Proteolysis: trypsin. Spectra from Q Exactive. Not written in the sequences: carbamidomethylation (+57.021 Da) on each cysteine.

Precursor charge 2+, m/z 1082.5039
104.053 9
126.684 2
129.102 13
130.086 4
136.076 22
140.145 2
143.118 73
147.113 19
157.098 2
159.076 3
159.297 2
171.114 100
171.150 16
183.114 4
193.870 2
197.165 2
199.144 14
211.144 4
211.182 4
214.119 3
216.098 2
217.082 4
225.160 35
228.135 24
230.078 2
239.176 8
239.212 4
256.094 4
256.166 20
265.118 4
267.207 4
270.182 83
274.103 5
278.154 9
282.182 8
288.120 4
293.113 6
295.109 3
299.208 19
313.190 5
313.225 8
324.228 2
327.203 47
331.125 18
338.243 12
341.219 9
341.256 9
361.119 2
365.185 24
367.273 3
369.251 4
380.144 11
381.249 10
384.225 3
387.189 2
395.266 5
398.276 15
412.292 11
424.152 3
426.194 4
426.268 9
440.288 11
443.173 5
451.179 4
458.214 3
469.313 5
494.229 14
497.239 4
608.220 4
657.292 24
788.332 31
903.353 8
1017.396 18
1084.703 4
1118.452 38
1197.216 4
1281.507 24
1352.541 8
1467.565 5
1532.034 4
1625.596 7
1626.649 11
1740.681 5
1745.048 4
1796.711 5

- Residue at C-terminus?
  K, lysine.

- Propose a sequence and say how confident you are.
  - GIVVGLGTDAYTNDMYESMK, 99%

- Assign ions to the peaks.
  {"immonium M": 104.053, "y1-H2O": 129.102, "y1-NH3": 130.086, "immonium Y": 136.076, "a2": 143.118, "y1": 147.113, "int(VG)": 157.098, "int(GT)": 159.076, "b2": 171.114, "int(VV-CO)": 171.150, "int(VV)": 199.144, "int(TN)": 216.098, "int(TD)": 217.082, "int(GLG)": 228.135, "int(ND)": 230.078, "int(GTD-H2O)": 256.094, "int(VVG)": 256.166, "int(YT)": 265.118, "b3": 270.182, "int(GTD)": 274.103, "y2": 278.154, "int(TDA)": 288.120, "int(YE)": 293.113, "int(MY)": 295.109, "int(VGLG)": 327.203, "int(TND)": 331.125, "a4": 341.256, "int(NDM)": 361.119, "y3": 365.185, "b4": 369.251, "int(YES)": 380.144, "int(LGTD)": 387.189, "a5": 398.276, "int(MYE)": 424.152, "b5": 426.268, "int(TDAY)": 451.179, "y4": 494.229, "y5": 657.292, "y6": 788.332, "y7": 903.353, "y8": 1017.396, "y9": 1118.452, "y10": 1281.507, "y11": 1352.541, "y12": 1467.565}

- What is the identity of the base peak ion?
  Ion b2 is the peak at m/z 171.114: the first 2 residues (GI), charge 1+.

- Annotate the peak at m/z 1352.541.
  That's y11 at m/z 1352.541, in other words the last 11 residues (AYTNDMYESMK), charge 1+.

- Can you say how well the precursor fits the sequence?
  A theoretical m/z of 1082.5005 puts the error at +3.2 ppm.